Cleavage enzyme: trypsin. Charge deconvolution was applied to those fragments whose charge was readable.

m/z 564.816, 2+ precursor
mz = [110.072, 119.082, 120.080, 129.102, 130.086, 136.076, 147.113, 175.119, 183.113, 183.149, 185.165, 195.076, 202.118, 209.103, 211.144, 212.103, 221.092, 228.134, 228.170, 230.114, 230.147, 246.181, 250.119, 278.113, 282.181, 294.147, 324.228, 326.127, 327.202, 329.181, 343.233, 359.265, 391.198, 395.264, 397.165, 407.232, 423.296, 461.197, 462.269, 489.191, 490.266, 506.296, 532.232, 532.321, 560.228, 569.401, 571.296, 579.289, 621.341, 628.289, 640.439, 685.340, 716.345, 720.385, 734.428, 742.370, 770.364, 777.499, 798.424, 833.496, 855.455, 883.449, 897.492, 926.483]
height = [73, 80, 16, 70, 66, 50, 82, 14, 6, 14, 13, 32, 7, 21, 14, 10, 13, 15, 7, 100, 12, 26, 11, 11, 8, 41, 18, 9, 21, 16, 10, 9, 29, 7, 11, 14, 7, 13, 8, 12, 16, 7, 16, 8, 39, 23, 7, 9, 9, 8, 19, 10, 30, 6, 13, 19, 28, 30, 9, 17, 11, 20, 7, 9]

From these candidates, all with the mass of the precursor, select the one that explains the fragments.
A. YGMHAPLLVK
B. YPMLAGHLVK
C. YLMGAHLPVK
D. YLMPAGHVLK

Answer: A
b and y ions that find a matching peak: 11 for A, 5 for B, 4 for C and 3 for D.

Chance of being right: 0.99
Fragment assignments: H immonium at 110.07, y1-H2O at 129.10, y1-NH3 at 130.09, Y immonium at 136.08, y1 at 147.11, b2 at 221.09, y2-H2O at 228.17, y2 at 246.18, int APL at 282.18, int PLL at 324.23, int GMH at 326.13, y3 at 359.27, int APLL at 395.26, int GMHA at 397.17, int PLLV at 423.30, a4 at 461.20, b4 at 489.19, a5 at 532.23, b5 at 560.23, y5 at 569.40, y6 at 640.44, a7 at 742.37, b7 at 770.36, y7 at 777.50, a8 at 855.46, b8 at 883.45